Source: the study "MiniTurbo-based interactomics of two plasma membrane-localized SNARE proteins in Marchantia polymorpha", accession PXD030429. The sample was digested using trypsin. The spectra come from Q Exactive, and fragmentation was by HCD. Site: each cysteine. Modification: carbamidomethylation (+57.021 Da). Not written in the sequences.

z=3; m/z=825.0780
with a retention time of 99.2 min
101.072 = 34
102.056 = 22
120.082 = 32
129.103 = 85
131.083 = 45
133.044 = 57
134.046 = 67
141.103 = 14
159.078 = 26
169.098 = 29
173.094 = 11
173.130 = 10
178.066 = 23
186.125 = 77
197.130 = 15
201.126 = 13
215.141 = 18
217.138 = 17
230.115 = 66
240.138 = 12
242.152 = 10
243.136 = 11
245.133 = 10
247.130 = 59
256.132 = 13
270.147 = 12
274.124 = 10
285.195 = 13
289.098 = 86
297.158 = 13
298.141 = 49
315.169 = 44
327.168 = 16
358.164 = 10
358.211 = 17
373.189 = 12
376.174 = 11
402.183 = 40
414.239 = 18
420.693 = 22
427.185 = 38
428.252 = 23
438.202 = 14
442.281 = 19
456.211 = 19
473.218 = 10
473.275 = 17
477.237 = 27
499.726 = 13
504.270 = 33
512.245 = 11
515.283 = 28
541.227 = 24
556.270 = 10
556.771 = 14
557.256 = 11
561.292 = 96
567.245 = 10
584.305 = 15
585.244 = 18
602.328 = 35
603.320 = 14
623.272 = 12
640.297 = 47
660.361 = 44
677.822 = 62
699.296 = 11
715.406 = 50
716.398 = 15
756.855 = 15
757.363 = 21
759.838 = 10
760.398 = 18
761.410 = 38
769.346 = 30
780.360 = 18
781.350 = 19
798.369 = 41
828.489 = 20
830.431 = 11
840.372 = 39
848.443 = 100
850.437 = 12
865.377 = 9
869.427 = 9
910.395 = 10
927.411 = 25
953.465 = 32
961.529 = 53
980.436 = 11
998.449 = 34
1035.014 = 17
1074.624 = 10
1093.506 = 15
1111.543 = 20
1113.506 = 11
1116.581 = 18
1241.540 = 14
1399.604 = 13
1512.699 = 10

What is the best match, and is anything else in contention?
SAPAEENVEALCQLLSTVGKELD
Estimated confidence: 0.99

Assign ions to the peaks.
848.44 y8, 561.29 y5, 134.05 y1, 247.13 y2, 133.04 immonium C(cam), 961.53 y9, 298.14 int. PAE, 640.30 int. PAEENV, 131.08 a2, 315.17 int. GKE, 660.36 y6, 798.37 b8, 402.18 int. LCQ, 427.19 int. PAEE, 761.41 y7, 998.45 b10, 101.07 immonium Q, 504.27 y4, 159.08 b2, 927.41 b9, 541.23 int. PAEEN, 428.25 int. GKEL, 102.06 immonium E, 1111.54 b11, 456.21 b5, 781.35 b8-NH3, 414.24 int. VGKE, 780.36 b8-H2O, 327.17 b4, 438.20 b5-H2O, 256.13 b3, 297.16 int. GKE-H2O, 285.20 int. VGK, 240.14 int. APA, 980.44 b10-H2O, 830.43 y8-H2O, 376.17 y3, 699.30 b7, 358.16 y3-H2O, 567.25 b6-H2O, 473.22 int. ALCQ, 1074.62 y10, 910.40 b9-NH3, 1512.70 b14

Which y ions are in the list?
y1, y2, y3, y4, y5, y6, y7, y8, y9 and y10.

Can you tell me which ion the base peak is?
The m/z 848.443 peak is y8, meaning the last 8 residues (STVGKELD), charge 1+.

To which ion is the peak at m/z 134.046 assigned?
The peak at m/z 134.046 is y1: the last residue (D), charge 1+.

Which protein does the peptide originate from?
MI domain-containing protein (AXG93_960s1220, A0A176VG49), residues 406 to 428.